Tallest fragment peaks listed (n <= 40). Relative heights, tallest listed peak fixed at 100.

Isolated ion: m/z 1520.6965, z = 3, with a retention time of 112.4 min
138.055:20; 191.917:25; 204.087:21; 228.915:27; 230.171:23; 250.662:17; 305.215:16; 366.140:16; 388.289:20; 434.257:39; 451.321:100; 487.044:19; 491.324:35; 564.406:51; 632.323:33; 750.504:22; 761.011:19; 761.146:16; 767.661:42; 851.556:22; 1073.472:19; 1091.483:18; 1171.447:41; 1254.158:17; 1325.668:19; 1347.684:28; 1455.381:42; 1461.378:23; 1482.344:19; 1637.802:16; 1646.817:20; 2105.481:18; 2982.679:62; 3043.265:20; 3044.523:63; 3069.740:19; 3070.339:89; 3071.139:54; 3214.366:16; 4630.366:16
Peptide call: (+304.21)-ES(+79.97)ES(+79.97)DQEPEEEIGMTSEK(+304.21)NDETESTETSVLK(+304.21), probability 25% / (+304.21)-ESES(+79.97)DQEPEEEIGMTSEK(+304.21)NDETES(+79.97)TETSVLK(+304.21), probability 20% / (+304.21)-ES(+79.97)ESDQEPEEEIGMTSEK(+304.21)NDETES(+79.97)TETSVLK(+304.21), probability 10% / (+304.21)-ESES(+79.97)DQEPEEEIGMTSEK(+304.21)NDETEST(+79.97)ETSVLK(+304.21), probability 10%
Positional isomers that this scan does not fully resolve.
Precursor neutral mass: 4559.068 Da
Assignments for the first candidate: 451.321 y_1; 564.406 y_2; 1171.447 b_7-H3PO4; 434.257 b_1; 632.323 b_3-H3PO4; 1347.684 y_19++; 750.504 y_4; 851.556 y_5; 305.215 intact tag; 1637.802 y_24-NH3++

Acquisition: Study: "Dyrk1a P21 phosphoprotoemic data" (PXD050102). The biological source of the sample is Mus musculus. Sample details: material: whole brain; time: postnatal day 21; extract: phosphopeptide immunoaffinity enrichment. Digestion: trypsin. Acquisition: HCD on Orbitrap Fusion.